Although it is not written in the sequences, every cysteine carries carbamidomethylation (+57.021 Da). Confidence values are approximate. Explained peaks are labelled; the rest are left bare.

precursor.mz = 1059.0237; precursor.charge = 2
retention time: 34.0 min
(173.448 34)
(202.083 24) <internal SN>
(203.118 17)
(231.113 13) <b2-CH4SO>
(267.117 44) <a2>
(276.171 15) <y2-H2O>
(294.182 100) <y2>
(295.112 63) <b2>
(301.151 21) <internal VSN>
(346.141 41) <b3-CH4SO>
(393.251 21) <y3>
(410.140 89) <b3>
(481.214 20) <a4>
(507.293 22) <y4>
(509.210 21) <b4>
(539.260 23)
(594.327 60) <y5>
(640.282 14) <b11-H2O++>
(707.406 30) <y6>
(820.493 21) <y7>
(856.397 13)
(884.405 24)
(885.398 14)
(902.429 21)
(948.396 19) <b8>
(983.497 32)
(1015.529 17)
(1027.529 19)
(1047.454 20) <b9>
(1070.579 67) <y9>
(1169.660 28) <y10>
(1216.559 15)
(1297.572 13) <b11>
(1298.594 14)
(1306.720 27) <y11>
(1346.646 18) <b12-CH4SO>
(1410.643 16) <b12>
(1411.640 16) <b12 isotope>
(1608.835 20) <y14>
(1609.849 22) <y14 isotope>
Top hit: M[Oxidation]FDVSNTHVSYLISNVFK
Confidence in the match: near certain, 99%
Could also be: none
Mods: oxidation on M1
Calculated mass: 2116.0299 Da
Error: +1.4 ppm
Bonds covered: 12 of 17

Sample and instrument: Species of origin: Fusobacterium nucleatum subsp. nucleatum ATCC 23726. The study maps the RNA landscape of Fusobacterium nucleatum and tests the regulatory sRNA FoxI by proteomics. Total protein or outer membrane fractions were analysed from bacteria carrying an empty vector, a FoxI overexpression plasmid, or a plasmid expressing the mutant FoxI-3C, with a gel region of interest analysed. Sample details: strain: ATCC 23726. The sample was digested using trypsin. Fragmentation by HCD; spectra measured on Orbitrap Fusion.